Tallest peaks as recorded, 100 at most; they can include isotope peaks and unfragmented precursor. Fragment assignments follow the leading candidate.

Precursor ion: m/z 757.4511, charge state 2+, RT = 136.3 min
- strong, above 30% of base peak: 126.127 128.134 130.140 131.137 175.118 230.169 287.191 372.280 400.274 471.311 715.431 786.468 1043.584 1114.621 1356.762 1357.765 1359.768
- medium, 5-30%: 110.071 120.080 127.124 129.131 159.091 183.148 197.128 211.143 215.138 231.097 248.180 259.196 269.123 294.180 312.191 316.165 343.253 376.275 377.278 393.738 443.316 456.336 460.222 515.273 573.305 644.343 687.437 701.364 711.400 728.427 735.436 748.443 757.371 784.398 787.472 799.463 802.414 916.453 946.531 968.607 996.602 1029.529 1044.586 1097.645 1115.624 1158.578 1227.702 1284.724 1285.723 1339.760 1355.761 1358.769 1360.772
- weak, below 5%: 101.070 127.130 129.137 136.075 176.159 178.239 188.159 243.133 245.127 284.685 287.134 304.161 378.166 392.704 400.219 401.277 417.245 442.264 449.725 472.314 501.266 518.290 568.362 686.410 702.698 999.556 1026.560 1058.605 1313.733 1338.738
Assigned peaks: y1 at 175.118, y2 at 304.161, y3 at 417.245, y4 at 518.290, y6 at 728.427, y7 at 799.463, y8 at 946.531, y9 at 1043.584, y10 at 1114.621, y11 at 1227.702, b1 at 287.191, b2 at 400.274, b3 at 471.311, b4 at 568.362, b5 at 715.431, b6 at 786.468, b8 at 996.602, b9 at 1097.645, y2-NH3 at 287.134, y3-NH3 at 400.219, y4-NH3 at 501.266, y6-NH3 at 711.400, y9-NH3 at 1026.560, a1 at 259.196, a2 at 372.280, a3 at 443.316, a5 at 687.437, a8 at 968.607, precursor-H2O++ at 748.443, int(PI-CO) at 183.148, int(IT-H2O) at 197.128, int(PI) at 211.143, int(IT) at 215.138, int(LE) at 243.133, int(PF) at 245.127, int(PIT-H2O) at 294.180, int(PIT) at 312.191, int(APF) at 316.165, immonium F at 120.080, tag ion at 230.169, reporter at 126.127, reporter at 127.124, reporter at 127.130, reporter at 128.134, reporter at 129.131, reporter at 129.137, reporter at 130.140, reporter at 131.137, b2 isotope at 401.277, b3 isotope at 472.314, b6 isotope at 787.472, y9 isotope at 1044.586, y10 isotope at 1115.624
Assignment: (+229.16)-GLAPFAPITLER
P(correct): 99%
Chemical formula: C68[13C]4H117N16[15N]O18 | Mass error: +0.6 ppm | Backbone bonds with an ion: 10 of 11 | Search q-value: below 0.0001 | Protein: Angiotensinogen (AGT, A0ABI7XUA2) | Residues: 217-228 | Precursor neutral mass: 1512.888 Da | Stretches of unproven order: P7-I8

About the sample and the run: Sample source (organism): Felis catus. Sample details: material: kidney cortex. The digesting enzyme was trypsin. Spectra were acquired on Orbitrap Fusion Lumos.